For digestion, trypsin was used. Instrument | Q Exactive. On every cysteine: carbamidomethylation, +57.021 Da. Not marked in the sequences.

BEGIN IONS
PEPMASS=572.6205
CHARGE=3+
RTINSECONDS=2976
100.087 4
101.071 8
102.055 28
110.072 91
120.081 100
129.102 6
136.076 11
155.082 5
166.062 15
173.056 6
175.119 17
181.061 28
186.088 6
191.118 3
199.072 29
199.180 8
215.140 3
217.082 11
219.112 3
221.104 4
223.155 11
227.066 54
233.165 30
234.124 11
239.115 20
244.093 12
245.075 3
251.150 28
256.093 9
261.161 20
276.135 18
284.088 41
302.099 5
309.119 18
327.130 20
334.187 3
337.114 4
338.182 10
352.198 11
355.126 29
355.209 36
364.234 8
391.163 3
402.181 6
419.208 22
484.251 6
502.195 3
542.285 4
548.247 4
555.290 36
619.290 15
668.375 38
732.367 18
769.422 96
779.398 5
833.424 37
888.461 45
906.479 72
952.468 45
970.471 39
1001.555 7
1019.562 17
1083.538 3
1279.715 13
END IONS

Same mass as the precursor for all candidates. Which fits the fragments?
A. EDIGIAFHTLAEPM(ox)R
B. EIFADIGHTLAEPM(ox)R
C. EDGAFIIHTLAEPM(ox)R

(C)

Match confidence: 99%
Peaks accounted for: y1 +R (175.119); y3 +PM(ox) (419.208); y4 +E (548.247); y5 +A (619.290); y6 +L (732.367); y7 +T (833.424); y8 +H (970.471); y9++ +I (542.285); b2 +ED (245.075); b3 +G (302.099); y3-CH4SO (355.209); y3-NH3 (402.181); y4-CH4SO (484.251); y5-CH4SO (555.290); y6-CH4SO (668.375); y7-CH4SO (769.422); y8-CH4SO (906.479); y8-H2O (952.468); y9-CH4SO (1019.562); y11-CH4SO (1279.715); b2-H2O (227.066); b3-H2O (284.088); b4-H2O (355.126); b5-H2O (502.195); a1 (102.055); a2 (217.082); internal DG (173.056); internal AF-CO (191.118); internal TL (215.140); internal AF (219.112); internal HT-H2O (221.104); internal IH-CO (223.155); internal FI-CO (233.165); internal HT (239.115); internal DGA (244.093); internal IH (251.150); internal FI (261.161); internal GAF (276.135); internal IHT-H2O (334.187); internal IHT (352.198); internal IIH (364.234); internal DGAF (391.163); imm(H) (110.072); imm(F) (120.081)